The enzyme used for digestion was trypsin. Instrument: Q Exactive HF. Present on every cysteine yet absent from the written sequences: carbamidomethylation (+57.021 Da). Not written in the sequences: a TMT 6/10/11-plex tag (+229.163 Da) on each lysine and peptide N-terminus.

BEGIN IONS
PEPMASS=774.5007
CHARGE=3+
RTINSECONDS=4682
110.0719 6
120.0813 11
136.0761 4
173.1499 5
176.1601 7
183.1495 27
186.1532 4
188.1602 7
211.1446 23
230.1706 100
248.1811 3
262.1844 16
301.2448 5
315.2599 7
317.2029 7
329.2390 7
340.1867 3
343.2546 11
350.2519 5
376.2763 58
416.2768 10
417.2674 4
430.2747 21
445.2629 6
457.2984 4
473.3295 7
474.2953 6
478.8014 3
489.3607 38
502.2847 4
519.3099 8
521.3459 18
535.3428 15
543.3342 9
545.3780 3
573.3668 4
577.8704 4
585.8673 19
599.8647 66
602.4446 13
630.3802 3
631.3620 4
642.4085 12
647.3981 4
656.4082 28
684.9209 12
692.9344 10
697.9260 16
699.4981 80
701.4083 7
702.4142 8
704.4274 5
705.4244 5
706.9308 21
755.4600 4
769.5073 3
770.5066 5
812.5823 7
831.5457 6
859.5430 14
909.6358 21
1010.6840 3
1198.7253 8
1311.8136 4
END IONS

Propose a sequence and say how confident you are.
SQGKPIELTPLPLLK
Confidence in the match: 99%

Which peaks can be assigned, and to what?
mz,ion
230.1706,whole tag
699.4981,y_4
599.8647,b_7++
376.2763,y_1
489.3607,y_2
656.4082,b_8++
183.1495,PI-CO internal
211.1446,PI internal
909.6358,y_6
706.9308,b_9++
430.2747,b_4++
697.9260,b_9-H2O++
535.3428,b_6++
859.5430,b_4
602.4446,y_3
1198.7253,b_7
317.2029,b_1
812.5823,y_5
831.5457,a_4
445.2629,b_2
350.2519,y_4++
755.4600,b_10++
647.3981,b_8-H2O++
502.2847,b_3
417.2674,a_2
1311.8136,b_8
478.8014,b_5++
340.1867,PIE internal
1010.6840,y_7

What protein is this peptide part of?
Serine/threonine-protein phosphatase 2A 56 kDa regulatory subunit epsilon isoform (Ppp2r5e, Q61151), residues 38 to 52.

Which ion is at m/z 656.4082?
At m/z 656.4082: b_8++, corresponding to the first 8 residues (SQGKPIEL), charge 2+.

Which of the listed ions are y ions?
y1, y2, y3, y4, y5, y6 and y7.

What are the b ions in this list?
b1, b2, b3, b4, b5, b6, b7, b8, b9 and b10.